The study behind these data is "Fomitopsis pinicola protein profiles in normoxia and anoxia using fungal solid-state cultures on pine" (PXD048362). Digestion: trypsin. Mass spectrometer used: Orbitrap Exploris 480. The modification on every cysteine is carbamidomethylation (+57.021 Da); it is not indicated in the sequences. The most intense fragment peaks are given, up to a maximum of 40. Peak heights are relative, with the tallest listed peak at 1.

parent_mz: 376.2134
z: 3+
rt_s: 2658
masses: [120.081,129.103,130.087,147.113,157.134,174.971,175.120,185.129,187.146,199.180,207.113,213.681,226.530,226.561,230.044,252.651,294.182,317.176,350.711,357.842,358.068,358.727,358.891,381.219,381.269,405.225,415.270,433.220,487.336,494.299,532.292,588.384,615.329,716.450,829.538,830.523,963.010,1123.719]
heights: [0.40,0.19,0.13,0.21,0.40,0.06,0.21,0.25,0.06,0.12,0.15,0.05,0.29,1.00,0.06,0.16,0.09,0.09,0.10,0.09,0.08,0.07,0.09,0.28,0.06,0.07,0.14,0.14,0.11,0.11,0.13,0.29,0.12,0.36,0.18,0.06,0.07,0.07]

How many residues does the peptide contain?
Its length is 9 residues.

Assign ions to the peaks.
120.081 [imm(F)], 129.103 [y1-H2O+], 130.087 [y1-NH3+], 147.113 [y1+], 294.182 [y2+], 317.176 [b5++], 381.219 [y3+], 405.225 [a3+], 433.220 [b3+], 494.299 [y4+], 532.292 [b4+], 615.329 [b5-H2O+]

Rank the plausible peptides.
1) FREVTLSFK, probability 0.99

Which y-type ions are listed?
y1, y2, y3 and y4.

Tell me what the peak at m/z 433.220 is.
m/z 433.220, ion b3+, the first 3 residues (FRE), charge 1+.

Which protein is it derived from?
ABC transporter domain-containing protein (FOMPIDRAFT_59048, S8FIS7, Fomitopsis schrenkii), residues 181 to 189.

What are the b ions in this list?
b3, b4 and b5.